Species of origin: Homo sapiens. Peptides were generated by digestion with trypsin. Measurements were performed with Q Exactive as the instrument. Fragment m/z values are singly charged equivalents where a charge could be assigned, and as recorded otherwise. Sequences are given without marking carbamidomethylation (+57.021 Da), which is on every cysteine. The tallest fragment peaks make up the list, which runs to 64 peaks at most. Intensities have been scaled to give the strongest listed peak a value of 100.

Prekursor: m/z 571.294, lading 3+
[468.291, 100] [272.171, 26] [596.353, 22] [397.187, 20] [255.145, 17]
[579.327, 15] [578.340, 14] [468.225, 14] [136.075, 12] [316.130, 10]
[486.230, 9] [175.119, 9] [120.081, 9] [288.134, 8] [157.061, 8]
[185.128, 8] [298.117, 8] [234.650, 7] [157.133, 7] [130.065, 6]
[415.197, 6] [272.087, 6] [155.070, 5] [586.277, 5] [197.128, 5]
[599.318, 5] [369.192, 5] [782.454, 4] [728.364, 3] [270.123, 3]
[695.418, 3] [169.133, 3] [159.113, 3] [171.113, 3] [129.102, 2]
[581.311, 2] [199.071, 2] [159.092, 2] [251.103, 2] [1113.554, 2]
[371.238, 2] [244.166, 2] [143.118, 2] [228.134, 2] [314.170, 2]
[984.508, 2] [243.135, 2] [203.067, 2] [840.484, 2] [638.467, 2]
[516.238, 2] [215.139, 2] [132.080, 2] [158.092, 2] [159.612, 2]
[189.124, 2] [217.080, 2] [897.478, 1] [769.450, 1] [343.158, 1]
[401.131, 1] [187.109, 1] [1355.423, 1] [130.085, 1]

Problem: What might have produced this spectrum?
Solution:
  EWVAIESDSVQPVPR 0.99

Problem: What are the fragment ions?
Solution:
143.12 internal VA-CO
157.13 internal AI-CO
158.09 y1-NH3
159.09 Imm-W
159.11 internal SV-CO
169.13 internal PV-CO
171.11 internal VA
175.12 y1
185.13 internal AI
187.11 internal SV
197.13 internal PV
199.07 internal ES-H2O
203.07 internal SD
215.14 internal IE-CO
217.08 internal ES
228.13 internal VQ
234.65 y4^2
243.14 internal IE
255.15 y2-NH3
272.17 y2
288.13 a2
298.12 b2-H2O
314.17 internal AIE
316.13 b2
371.24 y3
397.19 b3-H2O
415.20 b3
468.23 b4-H2O
468.29 y4
486.23 b4
579.33 y5-NH3
581.31 b5-H2O
596.35 y5
599.32 b5
695.42 y6
728.36 b6
782.45 y7
897.48 y8
984.51 y9
1113.55 y10

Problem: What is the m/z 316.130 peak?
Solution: m/z 316.130 is labelled b2, which refers to the first 2 residues (EW), charge 1+.

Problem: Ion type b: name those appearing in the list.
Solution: b2, b3, b4, b5 and b6.

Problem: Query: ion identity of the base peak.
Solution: The peak at m/z 468.291 comes from y4, that is, the last 4 residues (PVPR), charge 1+.

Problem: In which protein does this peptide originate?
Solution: Beta-Ala-His dipeptidase (CNDP1, Q96KN2), residues 55 to 69.